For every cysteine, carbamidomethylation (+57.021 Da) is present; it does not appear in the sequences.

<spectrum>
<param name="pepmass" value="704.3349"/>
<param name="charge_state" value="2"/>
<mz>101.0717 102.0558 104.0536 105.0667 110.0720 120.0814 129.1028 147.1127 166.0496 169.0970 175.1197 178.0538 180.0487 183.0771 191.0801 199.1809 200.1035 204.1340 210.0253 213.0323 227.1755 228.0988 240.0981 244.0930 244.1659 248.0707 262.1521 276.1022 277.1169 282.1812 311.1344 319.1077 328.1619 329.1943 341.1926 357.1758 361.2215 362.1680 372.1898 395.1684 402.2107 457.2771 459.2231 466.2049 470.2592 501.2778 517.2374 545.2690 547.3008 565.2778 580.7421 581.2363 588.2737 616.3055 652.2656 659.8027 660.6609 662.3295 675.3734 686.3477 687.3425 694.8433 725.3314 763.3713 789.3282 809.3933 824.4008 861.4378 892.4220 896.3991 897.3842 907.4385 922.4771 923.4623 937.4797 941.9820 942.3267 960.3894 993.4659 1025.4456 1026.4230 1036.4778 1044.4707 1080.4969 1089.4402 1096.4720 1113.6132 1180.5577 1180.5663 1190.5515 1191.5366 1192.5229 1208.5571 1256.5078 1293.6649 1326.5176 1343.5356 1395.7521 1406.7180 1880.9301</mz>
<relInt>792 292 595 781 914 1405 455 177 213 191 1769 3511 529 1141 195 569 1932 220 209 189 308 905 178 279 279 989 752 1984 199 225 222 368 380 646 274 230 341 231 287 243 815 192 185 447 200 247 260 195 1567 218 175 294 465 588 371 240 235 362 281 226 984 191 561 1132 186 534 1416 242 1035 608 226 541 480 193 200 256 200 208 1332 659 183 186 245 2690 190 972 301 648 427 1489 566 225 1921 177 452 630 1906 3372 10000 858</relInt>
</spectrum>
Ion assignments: 175.1197 = y1, 262.1521 = y2, 361.2215 = y3, 547.3008 = y4, 662.3295 = y5, 763.3713 = y6, 892.4220 = y7, 993.4659 = y8, 1080.4969 = y9, 1208.5571 = y10, 200.1035 = b2, 328.1619 = b3, 1190.5515 = y10-H2O, 1191.5366 = y10-NH3, 659.8027 = y11-H2O²⁺, 183.0771 = b2-NH3, 311.1344 = b3-NH3, 101.0717 = immonium Q, 102.0558 = immonium E
Best match: AQQSTETDWVSR (strong)
Mods: none | Chemical formula: C58H90N18O23 | Backbone bonds with an ion: 10 of 11 | Precursor neutral mass: 1406.655 Da

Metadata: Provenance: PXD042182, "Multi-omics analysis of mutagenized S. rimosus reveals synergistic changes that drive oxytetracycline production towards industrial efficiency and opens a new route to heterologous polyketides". Source organism: Streptomyces rimosus subsp. rimosus. Sample details: material: cells. Digested with trypsin. Measurements were performed with Q Exactive HF as the instrument. Where isotope peaks gave a fragment's charge, it was converted to its singly charged m/z.